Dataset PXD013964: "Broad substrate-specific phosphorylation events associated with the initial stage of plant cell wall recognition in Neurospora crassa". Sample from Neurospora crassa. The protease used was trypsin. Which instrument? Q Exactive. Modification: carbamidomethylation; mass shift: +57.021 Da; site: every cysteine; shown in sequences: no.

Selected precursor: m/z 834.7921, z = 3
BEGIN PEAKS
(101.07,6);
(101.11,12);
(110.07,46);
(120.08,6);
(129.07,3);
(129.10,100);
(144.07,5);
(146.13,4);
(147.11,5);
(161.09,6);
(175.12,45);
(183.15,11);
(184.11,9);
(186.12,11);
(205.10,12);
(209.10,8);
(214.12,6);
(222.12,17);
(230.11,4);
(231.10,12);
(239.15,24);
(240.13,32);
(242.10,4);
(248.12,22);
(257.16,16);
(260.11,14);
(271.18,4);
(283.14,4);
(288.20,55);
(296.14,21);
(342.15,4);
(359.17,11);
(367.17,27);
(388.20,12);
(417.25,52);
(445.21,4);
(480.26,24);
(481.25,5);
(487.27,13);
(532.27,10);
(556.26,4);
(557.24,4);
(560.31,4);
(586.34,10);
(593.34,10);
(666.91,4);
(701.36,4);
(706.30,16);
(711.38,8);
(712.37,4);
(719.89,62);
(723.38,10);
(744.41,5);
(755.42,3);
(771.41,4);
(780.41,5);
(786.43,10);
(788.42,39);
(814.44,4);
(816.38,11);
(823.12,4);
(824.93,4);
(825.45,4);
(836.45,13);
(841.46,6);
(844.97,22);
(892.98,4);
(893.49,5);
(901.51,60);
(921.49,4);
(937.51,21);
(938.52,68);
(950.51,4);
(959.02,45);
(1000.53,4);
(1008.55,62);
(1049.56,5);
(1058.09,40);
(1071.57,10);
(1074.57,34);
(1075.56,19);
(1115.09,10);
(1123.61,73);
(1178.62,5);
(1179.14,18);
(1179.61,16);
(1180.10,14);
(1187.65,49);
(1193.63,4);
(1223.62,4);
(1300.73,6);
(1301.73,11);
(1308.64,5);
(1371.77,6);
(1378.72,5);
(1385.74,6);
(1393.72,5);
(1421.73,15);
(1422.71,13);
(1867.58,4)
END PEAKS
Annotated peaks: 101.07 imm. Q | 101.11 a(1) | 110.07 imm. H | 120.08 b(2)-H2O^2 | 175.12 y(1) | 239.15 b(2)-H2O | 240.13 b(2)-NH3 | 257.16 b(2) | 260.11 int. QM | 271.18 y(2)-NH3 | 288.20 y(2) | 359.17 int. QMV | 388.20 b(3) | 417.25 y(3) | 445.21 int. MVVD | 487.27 b(4) | 532.27 y(4) | 586.34 b(5) | 701.36 b(6) | 711.38 y(12)-NH3^2 | 719.89 y(12)^2 | 788.42 y(13)^2 | 814.44 b(7) | 836.45 y(14)-NH3^2 | 844.97 y(14)^2 | 892.98 y(15)-NH3^2 | 893.49 y(15)-NH3^2 13C | 901.51 y(15)^2 | 950.51 y(16)-NH3^2 | 959.02 y(16)^2 | 1008.55 y(17)^2 | 1049.56 y(18)-NH3^2 | 1058.09 y(18)^2 | 1071.57 y(9) | 1115.09 y(19)-NH3^2 | 1123.61 y(19)^2 | 1178.62 y(20)-H2O^2 | 1179.14 y(20)-NH3^2 | 1187.65 y(20)^2
Candidate: KQMVVDILHPNRPNISKDELR - 99%
Theoretical neutral mass: 2501.3537 Da | Matched intensity: 57% | Protein match: 40S ribosomal protein S24 (NCU07182, Q1K5V9) | Residues: 24-44 | Order not shown by the fragments: P10-R12, P13-K17